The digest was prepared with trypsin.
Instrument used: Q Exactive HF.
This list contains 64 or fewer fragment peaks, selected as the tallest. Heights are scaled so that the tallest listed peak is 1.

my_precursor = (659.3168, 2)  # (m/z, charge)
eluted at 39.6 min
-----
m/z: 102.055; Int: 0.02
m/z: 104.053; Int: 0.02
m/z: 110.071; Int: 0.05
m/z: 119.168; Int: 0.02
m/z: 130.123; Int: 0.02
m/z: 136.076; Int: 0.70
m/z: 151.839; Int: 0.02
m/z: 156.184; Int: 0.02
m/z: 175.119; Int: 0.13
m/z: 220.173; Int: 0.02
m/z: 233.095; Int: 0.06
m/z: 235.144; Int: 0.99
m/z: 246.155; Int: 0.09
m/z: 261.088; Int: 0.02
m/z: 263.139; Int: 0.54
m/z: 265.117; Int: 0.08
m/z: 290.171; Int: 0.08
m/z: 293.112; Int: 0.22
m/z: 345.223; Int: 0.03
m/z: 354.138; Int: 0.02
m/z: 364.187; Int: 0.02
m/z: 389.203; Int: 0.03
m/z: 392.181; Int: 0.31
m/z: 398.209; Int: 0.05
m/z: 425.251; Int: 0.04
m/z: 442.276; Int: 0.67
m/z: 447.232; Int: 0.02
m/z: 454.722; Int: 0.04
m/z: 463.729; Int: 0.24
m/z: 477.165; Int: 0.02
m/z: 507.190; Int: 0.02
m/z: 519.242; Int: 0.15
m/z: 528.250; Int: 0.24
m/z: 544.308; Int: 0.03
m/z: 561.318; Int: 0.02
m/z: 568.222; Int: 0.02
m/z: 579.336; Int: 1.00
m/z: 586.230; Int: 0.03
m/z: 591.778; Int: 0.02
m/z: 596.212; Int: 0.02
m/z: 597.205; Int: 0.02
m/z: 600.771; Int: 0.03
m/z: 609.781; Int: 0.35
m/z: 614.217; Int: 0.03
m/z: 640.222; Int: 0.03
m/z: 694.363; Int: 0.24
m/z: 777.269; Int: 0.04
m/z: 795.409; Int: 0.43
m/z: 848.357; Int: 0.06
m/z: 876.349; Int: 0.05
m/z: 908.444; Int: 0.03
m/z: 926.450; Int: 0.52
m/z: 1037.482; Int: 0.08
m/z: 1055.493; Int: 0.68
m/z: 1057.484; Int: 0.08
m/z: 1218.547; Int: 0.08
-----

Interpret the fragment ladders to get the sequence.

Neutral precursor mass: 1316.619 Da, from m/z 659.3168 at charge 2+.

Reading from the C-terminal end, the y series starts at water plus a proton (19.018):
y1 175.119: +156.101 = R
y2 246.155: +71.036 = A
y3 345.223: +99.068 = V
y4 442.276: +97.053 = P
y5 579.336: +137.060 = H
y6 694.363: +115.027 = D
y7 795.409: +101.046 = T
y8 926.450: +131.041 = M
y9 1055.493: +129.043 = E
y10 1218.547: +163.054 = Y
Final y -> MH+: 99.08 = V

b ladder, read from the N-terminal end, beginning with a proton (1.007):
b2 263.139: +262.132 = a gap that fits V + Y (order open)
b3 392.181: +129.042 = E
b? 876.349: +484.168 = residues not identified by this step

The peptide that matches is VYEMTDHPVAR, with a calculated mass of 1316.618 Da.

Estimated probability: 99%
Annotation: 102.055 is imm E | 104.053 is imm M | 110.071 is imm H | 136.076 is imm Y | 175.119 is y1 | 233.095 is int. MT | 235.144 is a2 | 246.155 is y2 | 261.088 is int. EM | 263.139 is b2 | 265.117 is int. YE-CO | 290.171 is y5(2+) | 293.112 is int. YE | 345.223 is y3 | 354.138 is int. TDH | 364.187 is a3 | 389.203 is y7-H2O(2+) | 392.181 is b3 | 398.209 is y7(2+) | 425.251 is y4-NH3 | 442.276 is y4 | 454.722 is y8-H2O(2+) | 463.729 is y8(2+) | 477.165 is int. EMTD | 519.242 is y9-H2O(2+) | 528.250 is y9(2+) | 579.336 is y5 | 600.771 is y10-H2O(2+) | 609.781 is y10(2+) | 694.363 is y6 | 795.409 is y7 | 848.357 is a7 | 876.349 is b7 | 908.444 is y8-H2O | 926.450 is y8 | 1037.482 is y9-H2O | 1055.493 is y9 | 1218.547 is y10